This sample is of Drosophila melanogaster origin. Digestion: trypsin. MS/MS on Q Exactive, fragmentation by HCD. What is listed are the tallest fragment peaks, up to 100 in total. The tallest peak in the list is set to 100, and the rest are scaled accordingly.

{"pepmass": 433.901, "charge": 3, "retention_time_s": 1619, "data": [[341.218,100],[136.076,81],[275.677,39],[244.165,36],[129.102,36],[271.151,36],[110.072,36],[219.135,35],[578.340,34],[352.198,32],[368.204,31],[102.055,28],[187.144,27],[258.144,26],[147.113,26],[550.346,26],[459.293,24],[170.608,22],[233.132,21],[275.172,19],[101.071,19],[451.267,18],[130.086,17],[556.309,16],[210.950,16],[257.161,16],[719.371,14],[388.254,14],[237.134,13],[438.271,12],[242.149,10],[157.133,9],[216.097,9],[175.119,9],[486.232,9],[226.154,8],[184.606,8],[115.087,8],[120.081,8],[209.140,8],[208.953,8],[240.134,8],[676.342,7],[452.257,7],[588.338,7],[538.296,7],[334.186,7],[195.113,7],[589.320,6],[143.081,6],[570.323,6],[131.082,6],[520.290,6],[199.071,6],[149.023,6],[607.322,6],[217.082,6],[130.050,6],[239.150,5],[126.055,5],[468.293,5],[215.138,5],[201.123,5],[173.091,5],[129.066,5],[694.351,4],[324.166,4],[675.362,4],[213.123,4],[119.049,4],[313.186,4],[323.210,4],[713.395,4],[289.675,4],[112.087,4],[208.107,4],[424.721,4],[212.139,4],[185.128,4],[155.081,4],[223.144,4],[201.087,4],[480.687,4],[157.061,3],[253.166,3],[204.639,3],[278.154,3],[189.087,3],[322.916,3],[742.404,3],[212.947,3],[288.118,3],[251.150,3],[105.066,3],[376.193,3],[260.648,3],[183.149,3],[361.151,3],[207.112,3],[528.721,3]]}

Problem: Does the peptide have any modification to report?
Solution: None.

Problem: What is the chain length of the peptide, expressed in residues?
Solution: It contains 12 residues.

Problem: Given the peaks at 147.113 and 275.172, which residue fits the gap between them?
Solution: The gap comes to 128.059. The residue that fits is glutamine (Q), residue mass 128.059.

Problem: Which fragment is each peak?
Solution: [(147.113, "y1"), (275.172, "y2"), (388.254, "y3"), (459.293, "y4"), (588.338, "y5"), (675.362, "y6"), (215.138, "b2"), (352.198, "b3"), (451.267, "b4"), (538.296, "b5"), (129.102, "y1-H2O"), (130.086, "y1-NH3"), (257.161, "y2-H2O"), (258.144, "y2-NH3"), (570.323, "y5-H2O"), (334.186, "b3-H2O"), (520.290, "b5-H2O"), (260.648, "b5-H2O++"), (607.322, "b6-H2O"), (694.351, "b7-H2O"), (187.144, "a2"), (288.118, "int SEA"), (313.186, "int AIQ"), (324.166, "int HVS"), (101.071, "immonium Q"), (102.055, "immonium E"), (110.072, "immonium H")]

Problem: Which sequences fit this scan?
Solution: {"TIHVSSSEAIQK": "almost certain"}

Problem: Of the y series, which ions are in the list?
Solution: y1, y2, y3, y4, y5 and y6.

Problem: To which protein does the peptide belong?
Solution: Smallminded, isoform A (smid, Q9VS62), residues 181 to 192.

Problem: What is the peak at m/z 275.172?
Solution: The signal at m/z 275.172 is annotated y2: the last 2 residues (QK), charge 1+.